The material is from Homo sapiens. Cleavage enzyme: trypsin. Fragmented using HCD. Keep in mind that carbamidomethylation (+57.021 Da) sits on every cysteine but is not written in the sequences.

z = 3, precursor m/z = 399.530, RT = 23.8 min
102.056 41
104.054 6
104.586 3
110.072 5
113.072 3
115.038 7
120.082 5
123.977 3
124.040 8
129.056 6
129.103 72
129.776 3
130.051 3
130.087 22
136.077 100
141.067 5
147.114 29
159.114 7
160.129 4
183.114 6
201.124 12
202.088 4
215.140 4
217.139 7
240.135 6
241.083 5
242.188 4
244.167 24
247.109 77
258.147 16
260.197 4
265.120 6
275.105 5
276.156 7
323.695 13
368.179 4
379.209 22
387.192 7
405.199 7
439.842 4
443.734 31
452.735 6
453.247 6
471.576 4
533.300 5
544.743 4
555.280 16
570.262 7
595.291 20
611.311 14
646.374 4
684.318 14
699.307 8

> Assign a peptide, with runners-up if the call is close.
EYEELKEEK
Estimated confidence: 99%
Other possibilities: n/a

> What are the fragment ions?
immonium Y 136.077
y1-H2O 129.103
a1 102.056
y7-H2O^2 443.734
y1 147.114
y6-H2O^2 379.209
y1-NH3 130.087
y2-H2O 258.147
y5^2 323.695
y3-H2O 387.192
y2 276.156
y3 405.199
y7^2 452.735
a2 265.120
b2-H2O 275.105
y4 533.300
y5 646.374
internal LK 242.188